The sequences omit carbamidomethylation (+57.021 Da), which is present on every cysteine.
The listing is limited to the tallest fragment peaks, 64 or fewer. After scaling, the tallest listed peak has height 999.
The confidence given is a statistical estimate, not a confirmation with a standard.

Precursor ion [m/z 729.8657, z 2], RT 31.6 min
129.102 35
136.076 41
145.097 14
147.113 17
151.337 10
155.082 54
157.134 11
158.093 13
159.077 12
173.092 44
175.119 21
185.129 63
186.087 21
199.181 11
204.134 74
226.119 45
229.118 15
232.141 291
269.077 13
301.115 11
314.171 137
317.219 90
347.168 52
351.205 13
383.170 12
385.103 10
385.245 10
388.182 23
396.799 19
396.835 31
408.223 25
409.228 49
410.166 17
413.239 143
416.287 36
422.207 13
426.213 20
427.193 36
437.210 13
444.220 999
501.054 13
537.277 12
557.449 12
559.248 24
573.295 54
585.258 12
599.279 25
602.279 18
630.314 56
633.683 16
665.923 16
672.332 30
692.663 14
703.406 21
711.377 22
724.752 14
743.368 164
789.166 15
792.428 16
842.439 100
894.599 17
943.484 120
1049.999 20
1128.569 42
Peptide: ATASGQTVAIDPN(deam)GR (0.99)
PTMs: deamidation on N13
Calculated mass: 1457.7110 Da
Intensity explained: 66%
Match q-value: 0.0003
Protein: Apolipoprotein N-acyltransferase (lnt, A0A0B7GZY8)
Measured neutral mass: 1457.717 Da
Stretches of unproven order: A1-T2, A3-S4
Peaks accounted for:
129.102 35 ?
136.076 41 ?
145.097 14 a2
147.113 17 ?
151.337 10 ?
155.082 54 b2-H2O
157.134 11 int(AI-CO)
158.093 13 y1-NH3
159.077 12 int(AS)
173.092 44 b2
175.119 21 y1
185.129 63 int(AI)
186.087 21 int(GQ)
199.181 11 ?
204.134 74 ?
226.119 45 b3-H2O
229.118 15 int(ID)
232.141 291 y2
269.077 13 ?
301.115 11 ?
314.171 137 ?
317.219 90 ?
347.168 52 y3
351.205 13 ?
383.170 12 ?
385.103 10 ?
385.245 10 int(TVAI)
388.182 23 b5
396.799 19 ?
396.835 31 ?
408.223 25 ?
409.228 49 ?
410.166 17 ?
413.239 143 ?
416.287 36 ?
422.207 13 ?
426.213 20 y4-H2O
427.193 36 y4-NH3
437.210 13 ?
444.220 999 y4
501.054 13 ?
537.277 12 ?
557.449 12 ?
559.248 24 y5
573.295 54 ?
585.258 12 ?
599.279 25 b7-H2O
602.279 18 ?
630.314 56 ?
633.683 16 ?
665.923 16 ?
672.332 30 y6
692.663 14 ?
703.406 21 ?
711.377 22 ?
724.752 14 ?
743.368 164 y7
789.166 15 ?
792.428 16 ?
842.439 100 y8
894.599 17 ?
943.484 120 y9
1049.999 20 ?
1128.569 42 y11

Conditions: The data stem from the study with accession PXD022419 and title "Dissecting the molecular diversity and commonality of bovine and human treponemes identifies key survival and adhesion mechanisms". Conditions of this sample: organism: Treponema phagedenis; material: cell pellet. Cleaved with trypsin. Mass spectrometer: Q Exactive.